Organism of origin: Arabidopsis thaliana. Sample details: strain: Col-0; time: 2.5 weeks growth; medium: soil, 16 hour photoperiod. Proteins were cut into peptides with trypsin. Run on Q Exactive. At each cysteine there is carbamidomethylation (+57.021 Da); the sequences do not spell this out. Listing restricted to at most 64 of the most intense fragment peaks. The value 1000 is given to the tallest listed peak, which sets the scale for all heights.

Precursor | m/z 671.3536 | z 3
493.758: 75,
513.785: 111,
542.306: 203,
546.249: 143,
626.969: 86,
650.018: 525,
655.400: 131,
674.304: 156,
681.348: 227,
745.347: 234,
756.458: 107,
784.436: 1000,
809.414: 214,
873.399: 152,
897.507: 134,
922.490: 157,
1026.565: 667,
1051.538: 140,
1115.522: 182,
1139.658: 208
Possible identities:
  RTVNALEIELQAQHSM(+15.99)R, 98%
Formula: C83H142N28O28S
Theoretical neutral mass: 2011.0269 Da
Share of listed intensity explained: 90%
Cleavages seen: 9 of 16
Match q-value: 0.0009
Precursor neutral mass: 2011.039 Da
Peaks accounted for: y4 = 546.249, y5 = 674.304, y6 = 745.347, y7 = 873.399, y9 = 1115.522, b5 = 542.306, b6 = 655.400, b7 = 784.436, b8 = 897.507, b9 = 1026.565, b9++ = 513.785, b10 = 1139.658, y6-CH4SO = 681.348, y8-CH4SO = 922.490, y9-CH4SO = 1051.538, parent-CH4SO+++ = 650.018